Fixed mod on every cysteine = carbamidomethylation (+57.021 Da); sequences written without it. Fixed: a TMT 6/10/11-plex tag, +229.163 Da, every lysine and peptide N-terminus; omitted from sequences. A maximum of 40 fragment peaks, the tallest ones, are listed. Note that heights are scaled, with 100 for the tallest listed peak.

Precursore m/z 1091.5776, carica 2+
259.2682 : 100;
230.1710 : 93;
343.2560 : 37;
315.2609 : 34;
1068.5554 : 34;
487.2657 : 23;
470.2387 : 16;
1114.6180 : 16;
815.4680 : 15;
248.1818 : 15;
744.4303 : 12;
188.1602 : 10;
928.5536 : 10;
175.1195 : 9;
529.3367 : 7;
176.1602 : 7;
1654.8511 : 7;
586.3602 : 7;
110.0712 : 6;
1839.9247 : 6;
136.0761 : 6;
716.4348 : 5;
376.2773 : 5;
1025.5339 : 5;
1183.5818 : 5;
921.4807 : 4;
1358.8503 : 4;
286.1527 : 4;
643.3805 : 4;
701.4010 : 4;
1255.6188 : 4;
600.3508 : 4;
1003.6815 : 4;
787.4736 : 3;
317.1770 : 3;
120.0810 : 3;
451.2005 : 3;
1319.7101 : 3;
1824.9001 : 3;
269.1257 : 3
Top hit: IWGGTALADFGYTIPSQR (0.99)
Elemental formula: C98[13C]4H153N24[15N]O28 | Error: -0.7 ppm | Backbone bonds with an ion: 14 of 17 | From protein: Mannose-6-phosphate isomerase ManA (manA, O31646) | Location: 16-33 | Taxon: Bacillus subtilis
Identified fragments: y1 +R at 175.1195; y4 +PSQ at 487.2657; y5 +I at 600.3508; y6 +T at 701.4010; y8 +GY at 921.4807; y9 +F at 1068.5554; y10 +D at 1183.5818; y17 at 1839.9247; b1 +I at 343.2560; b2 +W at 529.3367; b3 +G at 586.3602; b4 +G at 643.3805; b5 +T at 744.4303; b6 +A at 815.4680; b7 +L at 928.5536; b9 +AD at 1114.6180; y2-NH3 at 286.1527; y4-NH3 at 470.2387; a1 at 315.2609; a5 at 716.4348; a6 at 787.4736; immonium F at 120.0810; immonium Y at 136.0761; intact tag at 230.1710

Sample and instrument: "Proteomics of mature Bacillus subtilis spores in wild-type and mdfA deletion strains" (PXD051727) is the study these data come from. The sample material stems from Bacillus subtilis PY79. Sample details: strain: PY79; material: mature spores; extract: high pH reversed-phase peptide fraction; fraction: 7. For digestion, trypsin was used. The spectra were recorded on Orbitrap Fusion.